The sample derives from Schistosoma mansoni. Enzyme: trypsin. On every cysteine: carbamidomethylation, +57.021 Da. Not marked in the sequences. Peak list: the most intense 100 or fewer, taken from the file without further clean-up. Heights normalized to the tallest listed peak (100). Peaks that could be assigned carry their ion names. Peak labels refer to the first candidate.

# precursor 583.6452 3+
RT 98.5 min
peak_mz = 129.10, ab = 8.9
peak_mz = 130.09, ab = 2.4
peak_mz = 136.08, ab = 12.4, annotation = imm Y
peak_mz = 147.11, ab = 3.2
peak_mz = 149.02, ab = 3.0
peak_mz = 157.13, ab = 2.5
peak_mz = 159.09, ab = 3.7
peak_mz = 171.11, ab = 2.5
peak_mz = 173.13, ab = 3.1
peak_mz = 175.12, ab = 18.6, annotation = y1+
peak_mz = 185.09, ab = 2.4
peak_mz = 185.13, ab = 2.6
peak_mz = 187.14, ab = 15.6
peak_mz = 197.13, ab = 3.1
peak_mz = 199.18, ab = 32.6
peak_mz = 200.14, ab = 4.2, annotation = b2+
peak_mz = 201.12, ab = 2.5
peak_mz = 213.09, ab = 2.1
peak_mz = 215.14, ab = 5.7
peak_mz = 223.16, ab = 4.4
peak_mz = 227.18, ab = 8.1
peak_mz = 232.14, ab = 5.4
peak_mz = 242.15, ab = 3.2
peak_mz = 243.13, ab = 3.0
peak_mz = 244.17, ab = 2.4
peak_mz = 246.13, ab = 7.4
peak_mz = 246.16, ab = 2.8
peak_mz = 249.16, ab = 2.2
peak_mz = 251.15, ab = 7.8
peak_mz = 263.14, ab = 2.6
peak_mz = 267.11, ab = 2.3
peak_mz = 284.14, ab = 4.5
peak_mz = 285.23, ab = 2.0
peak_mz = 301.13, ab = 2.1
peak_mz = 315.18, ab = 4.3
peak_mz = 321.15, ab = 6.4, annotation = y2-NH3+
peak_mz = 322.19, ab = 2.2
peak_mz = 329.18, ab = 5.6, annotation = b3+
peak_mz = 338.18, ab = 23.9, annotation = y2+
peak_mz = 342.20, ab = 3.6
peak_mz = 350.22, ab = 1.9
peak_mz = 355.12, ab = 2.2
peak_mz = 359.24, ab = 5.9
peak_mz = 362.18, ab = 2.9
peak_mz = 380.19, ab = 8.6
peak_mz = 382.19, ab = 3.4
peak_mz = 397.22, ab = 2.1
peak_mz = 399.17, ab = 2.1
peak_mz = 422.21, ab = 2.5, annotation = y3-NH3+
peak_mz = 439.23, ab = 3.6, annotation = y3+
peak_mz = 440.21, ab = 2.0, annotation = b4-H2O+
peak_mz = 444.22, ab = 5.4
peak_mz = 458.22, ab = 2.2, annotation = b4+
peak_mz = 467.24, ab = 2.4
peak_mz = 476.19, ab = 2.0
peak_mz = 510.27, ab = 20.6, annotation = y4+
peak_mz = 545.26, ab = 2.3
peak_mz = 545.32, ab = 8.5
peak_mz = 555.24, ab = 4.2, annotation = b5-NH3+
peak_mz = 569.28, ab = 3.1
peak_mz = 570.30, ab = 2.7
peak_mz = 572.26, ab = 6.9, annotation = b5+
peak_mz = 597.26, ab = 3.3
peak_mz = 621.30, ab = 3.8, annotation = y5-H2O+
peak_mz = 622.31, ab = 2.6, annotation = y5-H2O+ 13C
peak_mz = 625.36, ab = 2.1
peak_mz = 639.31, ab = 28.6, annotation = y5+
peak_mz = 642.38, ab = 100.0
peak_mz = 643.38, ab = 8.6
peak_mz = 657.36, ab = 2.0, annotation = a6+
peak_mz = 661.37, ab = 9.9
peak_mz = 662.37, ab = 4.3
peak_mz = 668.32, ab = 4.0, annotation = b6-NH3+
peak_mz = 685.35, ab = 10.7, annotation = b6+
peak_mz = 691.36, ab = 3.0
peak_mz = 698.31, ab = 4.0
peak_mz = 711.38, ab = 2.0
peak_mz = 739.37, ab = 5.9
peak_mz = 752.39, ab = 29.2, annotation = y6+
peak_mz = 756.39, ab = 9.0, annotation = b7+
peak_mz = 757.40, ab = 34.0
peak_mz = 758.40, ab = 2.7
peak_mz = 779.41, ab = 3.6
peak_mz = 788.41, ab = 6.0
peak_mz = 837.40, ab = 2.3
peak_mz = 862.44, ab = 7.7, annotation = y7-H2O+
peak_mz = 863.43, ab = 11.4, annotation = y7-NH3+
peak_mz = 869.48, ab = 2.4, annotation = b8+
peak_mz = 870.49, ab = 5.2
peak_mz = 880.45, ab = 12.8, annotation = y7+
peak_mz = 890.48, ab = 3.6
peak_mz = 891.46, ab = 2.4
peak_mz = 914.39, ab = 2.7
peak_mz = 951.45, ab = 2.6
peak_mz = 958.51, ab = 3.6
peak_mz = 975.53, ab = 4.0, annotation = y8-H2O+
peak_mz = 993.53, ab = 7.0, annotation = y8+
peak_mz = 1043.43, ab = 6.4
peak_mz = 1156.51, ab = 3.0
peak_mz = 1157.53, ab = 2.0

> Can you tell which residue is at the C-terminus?
R, that is, arginine.

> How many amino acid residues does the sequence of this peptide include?
15 residues.

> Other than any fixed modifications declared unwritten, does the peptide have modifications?
None to report.

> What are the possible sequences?
AKEENIALQLEATYR, 99%
Further peaks fit a co-eluting peptide: TLLEHIESETSGDYR (3+, m/z 583.95): b2+ at 215.14, y5+ at 597.26, y6+ at 698.31, y8+ at 914.39, y9+ at 1043.43, y10+ at 1156.51